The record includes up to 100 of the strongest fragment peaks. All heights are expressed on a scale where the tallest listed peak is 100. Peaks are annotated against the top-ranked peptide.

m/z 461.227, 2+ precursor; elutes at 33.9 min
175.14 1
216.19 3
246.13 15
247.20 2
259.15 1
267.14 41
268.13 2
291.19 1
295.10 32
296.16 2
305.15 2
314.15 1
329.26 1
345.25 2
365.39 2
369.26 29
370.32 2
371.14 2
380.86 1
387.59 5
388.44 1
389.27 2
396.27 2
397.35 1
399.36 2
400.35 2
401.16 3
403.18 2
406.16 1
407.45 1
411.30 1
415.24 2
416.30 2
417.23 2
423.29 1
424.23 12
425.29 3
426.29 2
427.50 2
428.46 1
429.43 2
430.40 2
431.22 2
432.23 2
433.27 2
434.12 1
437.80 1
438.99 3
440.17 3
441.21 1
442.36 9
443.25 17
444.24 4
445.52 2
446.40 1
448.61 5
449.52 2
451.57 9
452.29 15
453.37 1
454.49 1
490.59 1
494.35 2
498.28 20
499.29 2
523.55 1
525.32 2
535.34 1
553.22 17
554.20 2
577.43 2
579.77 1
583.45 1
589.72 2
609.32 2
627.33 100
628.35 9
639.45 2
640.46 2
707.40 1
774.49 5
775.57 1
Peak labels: {"369.26": "y3", "498.28": "y4", "627.33": "y5", "774.49": "y6", "295.10": "b2", "424.23": "b3", "553.22": "b4", "609.32": "y5-H2O", "267.14": "a2", "452.29": "precursor-H2O²⁺", "370.32": "y3+i", "425.29": "b3+i", "499.29": "y4+i", "554.20": "b4+i", "628.35": "y5+i", "775.57": "y6+i"}
Assignment: FFEEPPR
Chance of being right: 99%
Mods: none | Theoretical neutral mass: 920.4392 Da | Backbone bonds with an ion: 4 of 6 | Precursor neutral mass: 920.439 Da | Stretches of unproven order: P5-R7

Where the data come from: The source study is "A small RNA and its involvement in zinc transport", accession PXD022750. In terms of species, the sample is from Haloferax volcanii. Experimental condition: strain: H66; genotype: wild type; material: cells; extract: cytosolic fraction; medium: Hv-Ca medium with uracil; time: exponential phase (OD650 0.6-0.74). The sample was digested using trypsin. The measurements used LTQ Orbitrap Velos as the mass spectrometer and CID for fragmentation. Fragments were measured at unit resolution, so match them within 0.5 m/z.